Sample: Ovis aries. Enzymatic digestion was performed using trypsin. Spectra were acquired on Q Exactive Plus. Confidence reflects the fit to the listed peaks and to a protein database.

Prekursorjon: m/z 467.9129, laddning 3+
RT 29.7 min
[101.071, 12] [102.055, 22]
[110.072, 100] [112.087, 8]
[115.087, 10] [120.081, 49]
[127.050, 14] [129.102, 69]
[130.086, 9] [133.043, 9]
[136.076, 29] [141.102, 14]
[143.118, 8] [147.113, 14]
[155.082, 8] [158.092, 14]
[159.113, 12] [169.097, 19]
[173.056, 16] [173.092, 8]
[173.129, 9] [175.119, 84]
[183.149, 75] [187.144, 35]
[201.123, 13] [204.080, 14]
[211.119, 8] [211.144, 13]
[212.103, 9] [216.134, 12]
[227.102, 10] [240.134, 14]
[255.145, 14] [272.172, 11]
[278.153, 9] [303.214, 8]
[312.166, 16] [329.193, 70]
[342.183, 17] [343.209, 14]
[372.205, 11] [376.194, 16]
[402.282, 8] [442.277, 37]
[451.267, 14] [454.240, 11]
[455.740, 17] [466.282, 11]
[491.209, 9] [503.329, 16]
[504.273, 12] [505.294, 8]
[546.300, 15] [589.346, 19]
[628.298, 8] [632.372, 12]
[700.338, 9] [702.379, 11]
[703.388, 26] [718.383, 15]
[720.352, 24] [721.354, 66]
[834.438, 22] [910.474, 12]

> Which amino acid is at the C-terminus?
Arginine (R)

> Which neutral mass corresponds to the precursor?
1400.717 Da. Working: subtract the proton mass 1.00728 from the m/z, then multiply by 3.

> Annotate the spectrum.
112.09 imm. R-NH3; 120.08 imm. F; 158.09 y1-NH3; 175.12 y1; 216.13 b2; 255.15 y2-NH3; 272.17 y2; 312.17 y3-NH3; 329.19 y3; 442.28 y4; 589.35 y5; 628.30 b6; 703.39 y6

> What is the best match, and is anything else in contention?
SKSPNNANFIGPR, 0.99

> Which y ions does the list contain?
y1, y2, y3, y4, y5 and y6.

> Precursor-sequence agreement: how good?
Error +0.6 ppm vs. calculated m/z 467.9126.